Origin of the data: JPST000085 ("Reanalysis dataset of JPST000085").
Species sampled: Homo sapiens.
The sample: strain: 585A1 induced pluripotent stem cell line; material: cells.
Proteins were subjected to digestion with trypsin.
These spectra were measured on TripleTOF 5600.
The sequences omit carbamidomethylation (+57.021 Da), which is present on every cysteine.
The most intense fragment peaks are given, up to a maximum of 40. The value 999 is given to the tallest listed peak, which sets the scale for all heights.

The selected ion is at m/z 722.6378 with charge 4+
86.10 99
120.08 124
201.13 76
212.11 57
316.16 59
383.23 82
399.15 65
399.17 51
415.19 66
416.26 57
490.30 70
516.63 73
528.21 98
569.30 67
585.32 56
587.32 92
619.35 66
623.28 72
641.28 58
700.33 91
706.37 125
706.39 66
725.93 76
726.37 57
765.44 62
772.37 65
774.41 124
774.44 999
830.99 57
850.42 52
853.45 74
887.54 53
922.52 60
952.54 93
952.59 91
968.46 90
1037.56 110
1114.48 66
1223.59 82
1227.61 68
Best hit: LSVTWPEGDELLPNEVRPAGTPIGALR, probability 0.60
Neutral mass: 2886.522 Da
Annotation: {"86.10": "immonium L/I", "383.23": "b4-18", "416.26": "y4", "516.63": "y15^3", "569.30": "b5-18", "587.32": "b5", "641.28": "PEGDEL internal", "765.44": "y15-18^2", "774.44": "y15^2", "830.99": "y16^2", "952.54": "y10", "1227.61": "b11"}